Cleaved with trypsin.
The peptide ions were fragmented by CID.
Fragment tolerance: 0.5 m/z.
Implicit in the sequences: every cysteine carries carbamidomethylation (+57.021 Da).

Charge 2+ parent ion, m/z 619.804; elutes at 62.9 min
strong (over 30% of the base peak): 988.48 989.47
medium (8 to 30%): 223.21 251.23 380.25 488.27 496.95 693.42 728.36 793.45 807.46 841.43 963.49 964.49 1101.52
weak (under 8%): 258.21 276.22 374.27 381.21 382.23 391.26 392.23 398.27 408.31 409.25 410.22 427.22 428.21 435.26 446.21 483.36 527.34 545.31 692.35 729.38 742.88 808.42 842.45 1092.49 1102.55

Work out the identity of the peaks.
223.21: a2; 251.23: b2; 258.21: y2-18; 276.22: y2; 374.27: y3-17; 380.25: b3-18; 391.26: y3; 398.27: b3; 483.36: a4; 728.36: y6; 729.38: y6+i; 841.43: y7; 842.45: y7+i; 963.49: b8; 964.49: b8+i; 988.48: y8; 989.47: y8+i; 1092.49: b9; 1101.52: y9; 1102.55: y9+i

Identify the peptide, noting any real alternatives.
HIFISSYDEK
Chance of being right: 99%

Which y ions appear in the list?
y2, y3, y6, y7, y8 and y9.

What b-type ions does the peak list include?
b2, b3, b8 and b9.